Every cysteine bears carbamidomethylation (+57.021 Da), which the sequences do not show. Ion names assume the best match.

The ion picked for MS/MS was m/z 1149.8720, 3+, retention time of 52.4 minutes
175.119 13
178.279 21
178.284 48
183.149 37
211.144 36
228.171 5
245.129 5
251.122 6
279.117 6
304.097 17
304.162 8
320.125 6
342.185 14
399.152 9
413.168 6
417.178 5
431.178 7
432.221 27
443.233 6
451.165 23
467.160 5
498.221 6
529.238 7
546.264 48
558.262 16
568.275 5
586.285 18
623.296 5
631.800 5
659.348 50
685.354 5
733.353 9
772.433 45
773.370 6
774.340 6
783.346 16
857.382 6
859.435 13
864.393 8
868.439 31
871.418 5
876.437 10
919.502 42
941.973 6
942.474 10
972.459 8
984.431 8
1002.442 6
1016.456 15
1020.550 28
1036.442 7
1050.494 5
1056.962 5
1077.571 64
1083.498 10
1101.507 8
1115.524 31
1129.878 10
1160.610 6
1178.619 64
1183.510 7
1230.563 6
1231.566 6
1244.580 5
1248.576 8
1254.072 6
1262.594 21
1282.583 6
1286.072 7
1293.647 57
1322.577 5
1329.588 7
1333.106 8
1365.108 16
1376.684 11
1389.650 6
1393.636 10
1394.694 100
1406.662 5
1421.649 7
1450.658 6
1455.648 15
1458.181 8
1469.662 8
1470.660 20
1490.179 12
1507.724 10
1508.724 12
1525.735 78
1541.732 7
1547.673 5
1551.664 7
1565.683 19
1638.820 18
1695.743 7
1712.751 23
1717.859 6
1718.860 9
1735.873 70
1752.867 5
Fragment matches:
1394.694	y13
1525.735	y14
1735.873	y16
1077.571	y10
1178.619	y11
1293.647	y12
659.348	y6
546.264	y5
772.433	y7
919.502	y8
183.149	int. PI-CO
211.144	int. PI
868.439	y16^2
1115.524	b10
1020.550	y9
432.221	y4
451.165	int. FMGD
1712.751	b15
1262.594	b11
1565.683	b14
1638.820	y15
304.097	int. MGD
558.262	b10^2
783.346	b14^2
1016.456	b9
342.185	int. PIM
175.119	y1
859.435	y16-H2O^2
1508.724	y14-H2O M+1
1376.684	y13-H2O
1393.636	b12
1507.724	y14-H2O
942.474	y17^2 M+1
399.152	b4-H2O
1718.860	y16-NH3
304.162	y2
1458.181	y26-NH3^2
529.238	y5-NH3
1329.588	b24-H2O^2
774.340	b14-H2O^2
1717.859	y16-H2O
498.221	b5-H2O
1160.610	y11-H2O
443.233	int. PIMT
1450.658	b13
320.125	int. GDF
279.117	int. FM
941.973	y17^2
251.122	int. FM-CO
228.171	int. VK
417.178	int. GDFP
1244.580	b11-H2O
1547.673	b14-H2O
245.129	int. FP
631.800	b11^2
Proposed peptide: ETGEVKDQEVFMGDFPIMTDTGTFIINGAER - very high
Mods: none
Mass error: -2.0 ppm
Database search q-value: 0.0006

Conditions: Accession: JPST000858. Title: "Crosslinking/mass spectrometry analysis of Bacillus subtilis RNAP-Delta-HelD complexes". Sample details: organism: Bacillus subtilis; material: purified RNA polymerase complex; genotype: RNAP from helD and rpoE (delta) deletion strain; treatment: delta and HelD added; extract: SEC-enriched crosslinked peptides; fraction: SEC fraction 5. The proteins were cleaved with trypsin. These spectra were measured on Orbitrap Fusion Lumos.